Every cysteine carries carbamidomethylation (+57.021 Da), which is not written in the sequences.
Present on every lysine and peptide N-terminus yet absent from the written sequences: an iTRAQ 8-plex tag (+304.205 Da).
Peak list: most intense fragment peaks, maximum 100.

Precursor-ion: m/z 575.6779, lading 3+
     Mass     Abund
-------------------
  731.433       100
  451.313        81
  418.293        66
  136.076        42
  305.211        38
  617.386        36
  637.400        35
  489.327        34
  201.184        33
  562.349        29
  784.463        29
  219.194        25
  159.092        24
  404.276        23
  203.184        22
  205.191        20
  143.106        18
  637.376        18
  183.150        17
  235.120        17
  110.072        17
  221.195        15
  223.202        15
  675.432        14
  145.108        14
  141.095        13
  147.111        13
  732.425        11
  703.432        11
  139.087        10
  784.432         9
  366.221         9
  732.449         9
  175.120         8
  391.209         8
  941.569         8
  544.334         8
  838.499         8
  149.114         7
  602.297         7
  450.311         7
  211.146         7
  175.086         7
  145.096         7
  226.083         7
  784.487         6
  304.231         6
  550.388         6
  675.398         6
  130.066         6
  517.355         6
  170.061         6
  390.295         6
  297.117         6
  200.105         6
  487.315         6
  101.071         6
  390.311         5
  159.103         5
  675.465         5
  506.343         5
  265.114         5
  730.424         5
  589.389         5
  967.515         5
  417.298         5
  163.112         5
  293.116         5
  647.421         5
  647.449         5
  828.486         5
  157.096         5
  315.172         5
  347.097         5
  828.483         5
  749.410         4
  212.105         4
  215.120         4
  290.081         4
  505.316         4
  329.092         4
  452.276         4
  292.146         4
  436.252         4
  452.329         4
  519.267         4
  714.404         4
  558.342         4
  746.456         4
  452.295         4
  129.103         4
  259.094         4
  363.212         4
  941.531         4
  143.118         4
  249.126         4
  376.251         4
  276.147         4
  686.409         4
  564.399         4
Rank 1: LAQNPLFWK
How sure: 0.99
Other contenders: none
Theoretical neutral mass: 1724.0235 Da
Precursor error: -6.7 ppm
Bond coverage: 8 of 8
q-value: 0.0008
Source protein: Protein Hikeshi (HIKESHI, A0ABI7YJD1)
Taxon: Felis catus
Observed mass: 1724.012 Da
Order not fixed by the main ion series: none
Interpreted peaks: 451.313 = y1, 637.400 = y2, 784.463 = y3, 418.293 = b1, 489.327 = b2, 617.386 = b3, 731.433 = b4, 828.486 = b5, 941.569 = b6, 714.404 = b4-NH3, 390.295 = a1, 589.389 = a3, 101.071 = imm(Q), 159.092 = imm(W), 305.211 = tag ion

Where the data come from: The sample under study is from Felis catus. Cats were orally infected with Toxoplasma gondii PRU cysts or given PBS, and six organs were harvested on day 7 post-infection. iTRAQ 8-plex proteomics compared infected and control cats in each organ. Protease for the digest: trypsin. Instrument used: TripleTOF 5600.